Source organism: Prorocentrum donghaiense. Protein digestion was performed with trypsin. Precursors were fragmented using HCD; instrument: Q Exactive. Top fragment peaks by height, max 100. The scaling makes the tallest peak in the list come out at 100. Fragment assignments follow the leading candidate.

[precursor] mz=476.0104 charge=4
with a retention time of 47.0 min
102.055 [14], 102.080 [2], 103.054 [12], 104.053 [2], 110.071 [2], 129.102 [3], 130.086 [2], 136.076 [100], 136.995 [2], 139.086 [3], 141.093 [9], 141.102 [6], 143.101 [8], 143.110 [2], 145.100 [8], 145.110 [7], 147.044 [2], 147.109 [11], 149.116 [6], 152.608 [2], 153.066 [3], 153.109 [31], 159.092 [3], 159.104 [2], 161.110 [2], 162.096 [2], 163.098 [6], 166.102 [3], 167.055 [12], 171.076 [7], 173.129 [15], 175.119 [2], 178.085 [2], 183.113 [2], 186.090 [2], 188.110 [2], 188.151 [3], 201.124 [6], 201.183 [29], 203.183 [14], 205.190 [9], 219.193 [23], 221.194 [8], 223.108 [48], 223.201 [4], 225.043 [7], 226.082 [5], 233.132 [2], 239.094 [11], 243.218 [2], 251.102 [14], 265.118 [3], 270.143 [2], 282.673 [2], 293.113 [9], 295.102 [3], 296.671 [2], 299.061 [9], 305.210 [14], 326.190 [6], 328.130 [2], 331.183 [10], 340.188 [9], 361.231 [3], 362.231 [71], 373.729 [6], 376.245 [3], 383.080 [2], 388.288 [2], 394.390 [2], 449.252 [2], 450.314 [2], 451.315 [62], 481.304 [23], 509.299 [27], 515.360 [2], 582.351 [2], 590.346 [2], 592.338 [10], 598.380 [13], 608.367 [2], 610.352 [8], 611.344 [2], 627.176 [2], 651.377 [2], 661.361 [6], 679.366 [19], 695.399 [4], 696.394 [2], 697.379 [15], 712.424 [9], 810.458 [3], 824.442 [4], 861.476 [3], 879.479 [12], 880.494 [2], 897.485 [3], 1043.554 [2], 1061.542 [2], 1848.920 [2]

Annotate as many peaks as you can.
mz,ion
451.315,y1+ +K(+304.21)
598.380,y2+ +F
712.424,y3+ +N
362.231,b1+ +(+304.21)-G
509.299,b2+ +F
610.352,b3+ +T
697.379,b4+ +S
810.458,b5+ +L
897.485,b6+ +S
695.399,y3-NH3+
824.442,y4-NH3+
592.338,b3-H2O+
679.366,b4-H2O+
879.479,b6-H2O+
481.304,a2+
582.351,a3+
173.129,internal-SL-CO
183.113,internal-SL-H2O
201.124,internal-SL
223.108,internal-SY-CO
251.102,internal-SY
265.118,internal-YE-CO
293.113,internal-YE
102.055,E immonium
136.076,Y immonium
305.210,tag ion

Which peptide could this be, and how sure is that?
(+304.21)-GFTSLSYENFK(+304.21)
P(correct): 99%
Runners-up: none